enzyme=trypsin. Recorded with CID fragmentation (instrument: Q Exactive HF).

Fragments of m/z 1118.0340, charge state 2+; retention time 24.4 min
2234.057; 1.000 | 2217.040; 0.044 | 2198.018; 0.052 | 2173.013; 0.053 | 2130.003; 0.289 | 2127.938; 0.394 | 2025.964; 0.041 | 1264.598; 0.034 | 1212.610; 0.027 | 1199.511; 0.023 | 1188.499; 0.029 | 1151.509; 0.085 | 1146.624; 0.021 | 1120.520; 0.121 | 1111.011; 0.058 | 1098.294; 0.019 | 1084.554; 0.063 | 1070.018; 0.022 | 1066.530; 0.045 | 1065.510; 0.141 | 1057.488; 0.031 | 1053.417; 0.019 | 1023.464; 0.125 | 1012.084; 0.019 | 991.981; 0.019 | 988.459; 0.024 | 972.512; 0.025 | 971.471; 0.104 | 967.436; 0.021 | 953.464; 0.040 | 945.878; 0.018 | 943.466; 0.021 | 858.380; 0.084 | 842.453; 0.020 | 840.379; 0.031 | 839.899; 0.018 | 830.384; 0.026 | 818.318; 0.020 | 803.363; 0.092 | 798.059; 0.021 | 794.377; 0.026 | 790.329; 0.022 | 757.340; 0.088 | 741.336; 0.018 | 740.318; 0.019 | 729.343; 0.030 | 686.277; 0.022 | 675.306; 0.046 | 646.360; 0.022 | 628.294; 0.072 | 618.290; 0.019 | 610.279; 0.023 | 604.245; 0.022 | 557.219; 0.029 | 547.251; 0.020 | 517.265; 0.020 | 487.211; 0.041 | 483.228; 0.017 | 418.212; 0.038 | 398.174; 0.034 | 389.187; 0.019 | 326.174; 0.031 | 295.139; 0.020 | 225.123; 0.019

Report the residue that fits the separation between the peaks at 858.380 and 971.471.
Difference 113.091, in line with leucine or isoleucine (L/I) (residue mass 113.084).

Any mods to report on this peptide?
No reportable modification.

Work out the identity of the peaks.
418.21 (y3) | 547.25 (y4) | 675.31 (y5) | 803.36 (y6) | 1023.46 (y8) | 1151.51 (y9) | 1264.60 (y10) | 628.29 (b5) | 757.34 (b6) | 858.38 (b7) | 971.47 (b8) | 1084.55 (b9) | 1212.61 (b10) | 988.46 (y16-NH3++) | 225.12 (b2-H2O) | 610.28 (b5-H2O) | 740.32 (b6-NH3) | 840.38 (b7-H2O) | 953.46 (b8-H2O) | 1066.53 (b9-H2O) | 729.34 (a6)

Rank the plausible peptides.
#1 EIQEQETLLQGYQQENER, probability 99%

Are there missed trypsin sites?
There are none.

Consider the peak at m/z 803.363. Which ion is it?
At m/z 803.363 the ion is y6, which denotes the last 6 residues (QQENER), charge 1+.